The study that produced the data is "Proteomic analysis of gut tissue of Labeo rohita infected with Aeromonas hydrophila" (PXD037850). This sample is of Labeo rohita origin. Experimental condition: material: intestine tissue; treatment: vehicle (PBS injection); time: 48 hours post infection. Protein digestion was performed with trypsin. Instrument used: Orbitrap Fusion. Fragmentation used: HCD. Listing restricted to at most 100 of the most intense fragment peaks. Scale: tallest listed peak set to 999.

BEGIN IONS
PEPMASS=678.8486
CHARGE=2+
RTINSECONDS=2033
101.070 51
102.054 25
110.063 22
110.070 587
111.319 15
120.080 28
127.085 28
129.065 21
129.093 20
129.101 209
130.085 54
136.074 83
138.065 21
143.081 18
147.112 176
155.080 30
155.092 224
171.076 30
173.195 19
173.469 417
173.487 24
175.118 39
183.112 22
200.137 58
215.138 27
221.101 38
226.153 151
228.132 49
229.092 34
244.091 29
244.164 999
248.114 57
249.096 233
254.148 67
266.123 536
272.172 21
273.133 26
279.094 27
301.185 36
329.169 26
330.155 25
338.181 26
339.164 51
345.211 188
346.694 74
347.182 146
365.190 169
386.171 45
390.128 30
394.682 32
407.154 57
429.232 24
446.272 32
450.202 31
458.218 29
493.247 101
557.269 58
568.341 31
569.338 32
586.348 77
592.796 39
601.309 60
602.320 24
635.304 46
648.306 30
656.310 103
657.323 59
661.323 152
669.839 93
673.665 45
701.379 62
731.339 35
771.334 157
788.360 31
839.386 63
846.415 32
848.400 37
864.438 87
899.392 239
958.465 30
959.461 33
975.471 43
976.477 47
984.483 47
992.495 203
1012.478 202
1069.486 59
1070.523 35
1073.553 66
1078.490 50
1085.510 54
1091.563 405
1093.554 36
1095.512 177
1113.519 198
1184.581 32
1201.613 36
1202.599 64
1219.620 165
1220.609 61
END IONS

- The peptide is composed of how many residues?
  The peptide has 11 residues.

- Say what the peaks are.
  101.070: Imm-Q, 110.070: Imm-H, 129.101: y1-H2O, 130.085: y1-NH3, 136.074: Imm-Y, 147.112: y1, 200.137: QV-CO internal, 215.138: LT internal, 226.153: y2-H2O, 228.132: QV internal, 244.091: DQ internal, 244.164: y2, 248.114: b2-H2O, 249.096: b2-NH3, 266.123: b2, 279.094: YD internal, 345.211: y3, 347.182: b3-H2O, 365.190: b3, 386.171: b6++, 407.154: QYD internal, 450.202: b7++, 458.218: DQLT internal, 493.247: b4, 557.269: b9++, 568.341: y5-H2O, 586.348: y5, 601.309: y10-H2O++, 656.310: b5, 669.839: precursor-H2O++, 701.379: y6, 771.334: b6, 864.438: y7, 899.392: b7, 975.471: y8-NH3, 976.477: y8-NH3 iso1, 984.483: a8, 992.495: y8, 1012.478: b8, 1073.553: y9-H2O, 1091.563: y9, 1095.512: b9-H2O, 1113.519: b9, 1201.613: y10-H2O, 1202.599: y10-NH3, 1219.620: y10

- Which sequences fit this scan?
  HQVQYDQLTPK (confidence 99%)

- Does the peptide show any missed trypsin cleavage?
  Missed sites: 0.